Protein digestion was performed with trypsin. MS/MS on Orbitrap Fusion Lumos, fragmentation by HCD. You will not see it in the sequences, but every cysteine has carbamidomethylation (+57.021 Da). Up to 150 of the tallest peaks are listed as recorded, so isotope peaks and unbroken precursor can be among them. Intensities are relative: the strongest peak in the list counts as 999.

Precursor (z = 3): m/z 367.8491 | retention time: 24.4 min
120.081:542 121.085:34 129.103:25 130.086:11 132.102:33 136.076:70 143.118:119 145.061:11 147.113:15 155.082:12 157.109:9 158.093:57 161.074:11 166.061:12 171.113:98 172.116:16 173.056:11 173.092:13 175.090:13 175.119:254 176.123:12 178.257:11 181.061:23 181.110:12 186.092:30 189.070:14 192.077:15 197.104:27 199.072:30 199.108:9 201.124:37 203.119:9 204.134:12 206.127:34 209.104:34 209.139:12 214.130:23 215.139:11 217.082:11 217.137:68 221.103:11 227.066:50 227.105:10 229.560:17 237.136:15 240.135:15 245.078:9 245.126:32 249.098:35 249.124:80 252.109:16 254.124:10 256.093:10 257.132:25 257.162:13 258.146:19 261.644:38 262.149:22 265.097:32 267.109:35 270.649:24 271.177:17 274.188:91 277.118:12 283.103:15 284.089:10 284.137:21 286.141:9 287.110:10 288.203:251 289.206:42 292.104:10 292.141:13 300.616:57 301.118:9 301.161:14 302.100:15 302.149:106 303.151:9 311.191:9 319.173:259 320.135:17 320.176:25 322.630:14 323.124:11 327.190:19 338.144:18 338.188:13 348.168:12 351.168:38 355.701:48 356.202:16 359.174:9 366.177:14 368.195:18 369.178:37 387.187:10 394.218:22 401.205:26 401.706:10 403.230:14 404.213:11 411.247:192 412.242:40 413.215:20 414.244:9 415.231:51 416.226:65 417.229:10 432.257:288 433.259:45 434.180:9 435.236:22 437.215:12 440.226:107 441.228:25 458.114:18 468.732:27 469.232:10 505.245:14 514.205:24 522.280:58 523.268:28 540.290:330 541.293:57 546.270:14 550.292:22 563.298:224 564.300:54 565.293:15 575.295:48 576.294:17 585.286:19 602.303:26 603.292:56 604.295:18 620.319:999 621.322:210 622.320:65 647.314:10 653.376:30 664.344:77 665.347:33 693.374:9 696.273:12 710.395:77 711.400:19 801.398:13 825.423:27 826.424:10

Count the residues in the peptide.
A total of 9 residues.

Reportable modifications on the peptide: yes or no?
No reportable modification.

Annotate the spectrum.
| m/z | ion |
|---|---|
| 175.119 | y1 +R |
| 274.188 | y2 +V |
| 411.247 | y3 +H |
| 206.127 | y3(2+) |
| 540.290 | y4 +E |
| 270.649 | y4(2+) |
| 653.376 | y5 +I |
| 327.190 | y5(2+) |
| 710.395 | y6 +G |
| 355.701 | y6(2+) |
| 825.423 | y7 +D |
| 413.215 | y7(2+) |
| 277.118 | b2 +FE |
| 157.109 | y1-H2O |
| 158.093 | y1-NH3 |
| 257.162 | y2-NH3 |
| 394.218 | y3-NH3 |
| 522.280 | y4-H2O |
| 523.268 | y4-NH3 |
| 261.644 | y4-H2O(2+) |
| 693.374 | y6-NH3 |
| 404.213 | y7-H2O(2+) |
| 468.732 | y8-H2O(2+) |
| 249.124 | a2 |
| 284.089 | int EDG-H2O |
| 286.141 | int DGI |
| 302.100 | int EDG |
| 348.168 | int EHV-H2O |
| 366.177 | int EHV |
| 437.215 | int GIEH |
| 120.081 | imm F |
| 121.085 | imm F+i |
| 176.123 | y1+i |
| 356.202 | y6(2+)+i |
| 469.232 | y8-H2O(2+)+i |
| 541.293 | y4+i |
| 711.400 | y6+i |
| 826.424 | y7+i |

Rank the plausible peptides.
FEDGIEHVR 0.99

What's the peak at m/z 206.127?
The peak at m/z 206.127 comes from y3(2+), that is, the last 3 residues (HVR), charge 2+.

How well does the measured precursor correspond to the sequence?
With a calculated m/z of 367.8490, the error comes to +0.4 ppm.